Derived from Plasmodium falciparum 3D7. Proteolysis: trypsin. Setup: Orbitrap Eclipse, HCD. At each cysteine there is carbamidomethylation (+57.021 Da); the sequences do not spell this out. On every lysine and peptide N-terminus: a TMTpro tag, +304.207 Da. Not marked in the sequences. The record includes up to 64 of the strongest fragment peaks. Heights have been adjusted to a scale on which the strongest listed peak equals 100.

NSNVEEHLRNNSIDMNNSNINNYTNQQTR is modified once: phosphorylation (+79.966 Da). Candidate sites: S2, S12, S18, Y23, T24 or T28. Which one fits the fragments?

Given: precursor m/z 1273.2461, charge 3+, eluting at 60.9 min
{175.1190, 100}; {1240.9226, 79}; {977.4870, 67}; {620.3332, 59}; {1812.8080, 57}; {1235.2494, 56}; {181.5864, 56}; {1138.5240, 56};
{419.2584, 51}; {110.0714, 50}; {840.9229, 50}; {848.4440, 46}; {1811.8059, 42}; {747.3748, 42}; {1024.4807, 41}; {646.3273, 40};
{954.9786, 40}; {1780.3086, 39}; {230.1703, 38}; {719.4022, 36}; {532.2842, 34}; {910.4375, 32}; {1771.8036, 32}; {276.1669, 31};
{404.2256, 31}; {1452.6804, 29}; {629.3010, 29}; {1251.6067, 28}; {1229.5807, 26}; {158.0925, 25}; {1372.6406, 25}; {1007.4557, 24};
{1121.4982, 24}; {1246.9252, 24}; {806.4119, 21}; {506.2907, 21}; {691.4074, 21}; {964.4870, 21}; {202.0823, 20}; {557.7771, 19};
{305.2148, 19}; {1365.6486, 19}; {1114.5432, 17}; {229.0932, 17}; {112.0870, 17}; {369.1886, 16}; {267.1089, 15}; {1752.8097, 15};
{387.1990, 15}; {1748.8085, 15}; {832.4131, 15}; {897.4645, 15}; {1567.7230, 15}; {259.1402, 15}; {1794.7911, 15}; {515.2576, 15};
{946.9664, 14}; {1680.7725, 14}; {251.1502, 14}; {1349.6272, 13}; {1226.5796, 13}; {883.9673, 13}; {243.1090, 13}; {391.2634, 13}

The residue carrying it is S12: NSNVEEHLRNNS[+79.9663]IDMNNSNINNYTNQQTR. Judged by y12 at 1452.6804, y14 at 1680.7725 and y15 at 1811.8059, the fit is to S12 and not to S18. Checked against b3 at 620.3332, b5 at 848.4440 and b6 at 977.4870: S12 fits, no fit for S2. Judged by y8 at 1024.4807, y9 at 1138.5240 and y15 at 1811.8059, the fit is to S12 and not to Y23.

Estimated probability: 99%
Marked peaks:
ion	m/z
imm H	110.0714
imm R-NH3	112.0870
y1-NH3	158.0925
y1	175.1190
internal-SN	202.0823
internal-NN	229.0932
internal-NQ	243.1090
internal-HL	251.1502
y2-NH3	259.1402
internal-EH	267.1089
y2	276.1669
intact tag	305.2148
y3-NH3	387.1990
a1	391.2634
y3	404.2256
b1	419.2584
b2	506.2907
y4-NH3	515.2576
y4	532.2842
b7 2+	557.7771
b3	620.3332
y5-NH3	629.3010
y5	646.3273
a4	691.4074
b4	719.4022
y6	747.3748
b11 2+	806.4119
b12-H3PO4 2+	840.9229
b5	848.4440
b13-H3PO4 2+	897.4645
y7	910.4375
b14-H3PO4 2+	954.9786
b6	977.4870
y8-NH3	1007.4557
y8	1024.4807
b7	1114.5432
y9-NH3	1121.4982
y9	1138.5240
y10	1251.6067
y11	1365.6486
y12	1452.6804
y14	1680.7725
b27 2+	1771.8036
y15-NH3	1794.7911
y15	1811.8059
y15 iso1	1812.8080